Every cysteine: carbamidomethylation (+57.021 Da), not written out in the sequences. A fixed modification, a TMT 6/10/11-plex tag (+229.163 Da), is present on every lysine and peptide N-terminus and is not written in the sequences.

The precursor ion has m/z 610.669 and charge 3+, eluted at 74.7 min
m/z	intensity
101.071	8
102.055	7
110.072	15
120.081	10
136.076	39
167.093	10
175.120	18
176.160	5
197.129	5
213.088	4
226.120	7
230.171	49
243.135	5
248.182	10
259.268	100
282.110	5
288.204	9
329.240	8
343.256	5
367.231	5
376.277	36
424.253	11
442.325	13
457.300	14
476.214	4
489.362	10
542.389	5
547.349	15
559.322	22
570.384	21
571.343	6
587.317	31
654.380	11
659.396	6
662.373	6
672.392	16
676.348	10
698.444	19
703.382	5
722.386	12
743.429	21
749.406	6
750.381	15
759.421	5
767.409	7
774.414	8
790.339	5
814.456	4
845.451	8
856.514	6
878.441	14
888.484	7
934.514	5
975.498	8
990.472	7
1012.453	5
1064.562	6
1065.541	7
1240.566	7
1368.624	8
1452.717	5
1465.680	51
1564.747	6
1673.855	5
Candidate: QVNTALEAAAQLSER
Conf.: 0.85
Alternative assignments: VQNTALEAAAQLSER (0.05)
Modified residues: only the fixed ones
Chemical formula: C74[13C]4H133N22[15N]O27
Calculated mass: 1828.9846 Da
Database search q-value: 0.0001
Protein: Acetoin:2,6-dichlorophenolindophenol oxidoreductase subunit beta (acoB, O34591)
Protein positions: 225-239
Measured neutral mass: 1828.985 Da
Order taken from the database: Q1-V2, A10-E14
Interpreted peaks, assuming the first: {"Imm-Q": 101.07, "Imm-E": 102.06, "y(1)": 175.12, "whole tag": 230.17, "b(2)": 457.30, "b(3)": 571.34, "b(4)-H2O": 654.38, "b(4)": 672.39, "y(6)": 703.38, "b(5)": 743.43, "y(7)": 774.41, "y(8)": 845.45, "b(6)": 856.51}

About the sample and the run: The specimen is from Bacillus subtilis PY79. Recorded for this sample: strain: PY79; material: mature spores; extract: high pH reversed-phase peptide fraction; fraction: 3. Protease: trypsin. Which instrument? Orbitrap Fusion.